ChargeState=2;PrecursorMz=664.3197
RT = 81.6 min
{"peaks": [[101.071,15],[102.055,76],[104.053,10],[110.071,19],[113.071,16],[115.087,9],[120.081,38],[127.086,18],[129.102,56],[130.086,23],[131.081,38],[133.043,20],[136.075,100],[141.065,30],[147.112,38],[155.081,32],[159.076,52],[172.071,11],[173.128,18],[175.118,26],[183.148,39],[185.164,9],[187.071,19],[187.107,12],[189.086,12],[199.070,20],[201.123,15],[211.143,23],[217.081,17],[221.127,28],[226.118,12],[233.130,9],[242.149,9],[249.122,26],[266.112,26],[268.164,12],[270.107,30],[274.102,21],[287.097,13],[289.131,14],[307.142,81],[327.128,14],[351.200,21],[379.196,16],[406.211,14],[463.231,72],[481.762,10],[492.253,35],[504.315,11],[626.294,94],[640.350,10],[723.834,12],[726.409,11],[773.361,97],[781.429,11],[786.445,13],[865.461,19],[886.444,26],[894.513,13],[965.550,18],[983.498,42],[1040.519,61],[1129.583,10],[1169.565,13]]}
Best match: ASEGPLFYGVC(+57.02)K 99%
Formula: C60H90N14O18S
Share of listed intensity explained: 74%
Protein match: Calcium regulated heat stable protein 1 (carhsp1, A0A671XST8)
Organism: Sparus aurata
Neutral mass: 1326.625 Da
Order not fixed by the main ion series: A1-S2
What each peak is: immonium E at 102.055 | immonium F at 120.081 | internal GP-CO at 127.086 | y1-H2O+ at 129.102 | y1-NH3+ at 130.086 | a2+ at 131.081 | immonium C(cam) at 133.043 | immonium Y at 136.075 | b2-H2O+ at 141.065 | y1+ at 147.112 | internal GP at 155.081 | b2+ at 159.076 | internal PL-CO at 183.148 | internal EG at 187.071 | internal SE-CO at 189.086 | internal SE-H2O at 199.070 | internal PL at 211.143 | internal SE at 217.081 | internal GPL at 268.164 | b3-H2O+ at 270.107 | internal SEG at 274.102 | y2-H2O+ at 289.131 | y2+ at 307.142 | b4-H2O+ at 327.128 | y3+ at 406.211 | y4+ at 463.231 | y8++ at 492.253 | y5+ at 626.294 | y6+ at 773.361 | y7+ at 886.444 | y8+ at 983.498 | y9+ at 1040.519 | y10+ at 1169.565

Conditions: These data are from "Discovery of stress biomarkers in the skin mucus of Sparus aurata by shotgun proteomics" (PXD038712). The material is from Sparus aurata. Sample details: material: skin mucus; treatment: hypoxia. The enzyme used for digestion was trypsin. Spectrometer: Q Exactive.